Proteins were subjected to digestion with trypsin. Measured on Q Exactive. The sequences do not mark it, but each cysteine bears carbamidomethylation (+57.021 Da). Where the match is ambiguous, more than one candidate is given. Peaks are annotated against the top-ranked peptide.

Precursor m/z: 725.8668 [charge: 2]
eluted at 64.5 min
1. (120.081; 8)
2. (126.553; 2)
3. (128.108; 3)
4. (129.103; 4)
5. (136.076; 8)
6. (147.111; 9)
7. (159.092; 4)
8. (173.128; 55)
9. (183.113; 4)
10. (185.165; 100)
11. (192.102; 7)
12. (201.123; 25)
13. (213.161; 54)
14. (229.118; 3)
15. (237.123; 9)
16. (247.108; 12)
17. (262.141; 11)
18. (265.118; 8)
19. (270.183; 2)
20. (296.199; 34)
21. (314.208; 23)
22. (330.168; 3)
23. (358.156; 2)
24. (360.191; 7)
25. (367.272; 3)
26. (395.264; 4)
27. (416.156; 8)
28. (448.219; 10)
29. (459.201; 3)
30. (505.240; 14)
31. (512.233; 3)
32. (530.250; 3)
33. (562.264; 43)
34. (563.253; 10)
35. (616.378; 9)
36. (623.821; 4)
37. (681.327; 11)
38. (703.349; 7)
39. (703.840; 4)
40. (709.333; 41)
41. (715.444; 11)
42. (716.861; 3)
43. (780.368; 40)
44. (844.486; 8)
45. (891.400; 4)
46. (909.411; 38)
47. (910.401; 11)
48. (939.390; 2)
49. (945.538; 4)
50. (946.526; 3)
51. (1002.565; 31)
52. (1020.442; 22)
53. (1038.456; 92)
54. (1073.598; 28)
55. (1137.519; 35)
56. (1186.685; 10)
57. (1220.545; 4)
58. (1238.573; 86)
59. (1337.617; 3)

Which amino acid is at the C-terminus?
Lysine, written K.

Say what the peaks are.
[(147.111, "y1+"), (262.141, "y2+"), (448.219, "y3+"), (505.240, "y4+"), (562.264, "y5+"), (709.333, "y6+"), (780.368, "y7+"), (909.411, "y8+"), (1038.456, "y9+"), (1137.519, "y10+"), (1238.573, "y11+"), (213.161, "b2+"), (314.208, "b3+"), (129.103, "y1-H2O+"), (891.400, "y8-H2O+"), (1020.442, "y9-H2O+"), (1220.545, "y11-H2O+"), (296.199, "b3-H2O+"), (395.264, "b4-H2O+"), (185.165, "a2+"), (716.861, "precursor-H2O++"), (173.128, "int. VT-CO"), (183.113, "int. VT-H2O"), (201.123, "int. VT"), (229.118, "int. VE"), (330.168, "int. TVE"), (416.156, "int. GGWD"), (120.081, "immonium F"), (159.092, "immonium W")]

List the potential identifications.
LVTVEEAFGGWDK
ID confidence: high

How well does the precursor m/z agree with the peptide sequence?
Calculated m/z 725.8643 implies an error of +3.5 ppm.

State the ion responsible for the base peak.
At m/z 185.165 the ion is a2+, which denotes the first 2 residues (LV), charge 1+, minus CO.

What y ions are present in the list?
y1, y2, y3, y4, y5, y6, y7, y8, y9, y10 and y11.